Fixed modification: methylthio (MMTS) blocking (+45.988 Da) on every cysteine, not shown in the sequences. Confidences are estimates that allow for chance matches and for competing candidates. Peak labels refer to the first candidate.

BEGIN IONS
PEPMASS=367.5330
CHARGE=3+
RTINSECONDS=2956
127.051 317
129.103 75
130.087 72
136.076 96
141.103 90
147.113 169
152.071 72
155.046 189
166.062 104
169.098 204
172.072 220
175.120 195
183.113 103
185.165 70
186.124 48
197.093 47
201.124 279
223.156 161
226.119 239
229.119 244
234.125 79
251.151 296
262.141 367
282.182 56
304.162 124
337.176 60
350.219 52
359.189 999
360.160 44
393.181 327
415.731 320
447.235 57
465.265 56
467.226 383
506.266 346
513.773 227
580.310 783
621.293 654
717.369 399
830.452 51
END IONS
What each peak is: 175.120 y1 | 304.162 y2 | 467.226 y3 | 580.310 y4 | 717.369 y5 | 359.189 y5^2+ | 830.452 y6 | 415.731 y6^2+ | 465.265 y7^2+ | 172.072 b2 | 513.773 y8-17^2+ | 155.046 b2-17 | 223.156 internal LH-28 | 251.151 internal LH | 350.219 internal VLH | 136.076 imm(Y)
Top hit: GNVLHLYER
Conf.: 0.99
Precursor mass error: -0.2 ppm
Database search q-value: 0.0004
Measured neutral mass: 1099.577 Da
Stretches of unproven order: G1-N2

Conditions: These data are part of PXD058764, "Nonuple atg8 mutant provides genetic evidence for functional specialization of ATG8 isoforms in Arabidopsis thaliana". Organism of origin: Arabidopsis thaliana. Conditions of this sample: strain: Col-0; material: seedlings, 7-day-old; extract: streptavidin pull-down of biotinylated proteins, on-bead trypsin digest. The sample was digested using trypsin. Spectra were acquired by HCD fragmentation; the instrument was Orbitrap Exploris 480.